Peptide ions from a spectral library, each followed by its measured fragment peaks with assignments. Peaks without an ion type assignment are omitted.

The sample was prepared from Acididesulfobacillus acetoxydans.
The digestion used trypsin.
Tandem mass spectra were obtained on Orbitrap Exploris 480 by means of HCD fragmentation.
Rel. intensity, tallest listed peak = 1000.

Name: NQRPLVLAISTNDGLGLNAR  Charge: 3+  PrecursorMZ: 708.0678
101.07   244 imm(Q)
175.12   177 y1
360.20   135 y3
411.25   547 b7(2+)
416.22   120 internal-ISTN
446.77   559 b8(2+)
530.31   732 y5
643.39   123 y6
700.42   549 y7
815.44   318 y8
821.50   411 b7
892.54   1000 b8
929.48   421 y9
1005.63   360 b9
1030.54   377 y10
1100.56   158 y11-NH3
1117.57   525 y11
1230.65   119 y12
Reliability: high, 99%

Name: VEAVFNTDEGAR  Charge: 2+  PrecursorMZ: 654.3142
102.06   53 imm(E)
120.08   90 imm(F)
143.12   127 internal-AV-CO
171.11   67 internal-AV
175.12   81 y1
201.09   36 internal-EA
201.12   285 a2
229.12   562 b2
300.16   632 b3
303.18   53 y3
399.23   78 b4
432.22   125 y4
446.69   40 y8-NH3(2+)
547.25   72 y5
648.30   149 y6
745.32   75 y7-NH3
762.34   405 y7
892.39   97 y8-NH3
909.41   1000 y8
1008.48   294 y9
1079.52   493 y10
1208.56   50 y11
Reliability: fairly high, 90%

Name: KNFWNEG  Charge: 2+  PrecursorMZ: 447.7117
102.06   1000 imm(E)
120.08   372 imm(F)
159.09   481 imm(W)
187.07   712 y2-H2O
205.08   110 y2
226.12   162 b2-NH3
243.15   123 b2
372.21   200 b3-H2O
373.19   123 b3-NH3
390.21   440 b3
559.27   154 b4-NH3
576.30   189 b4
673.31   640 b5-NH3
690.33   326 b5
Reliability: fairly high, 85%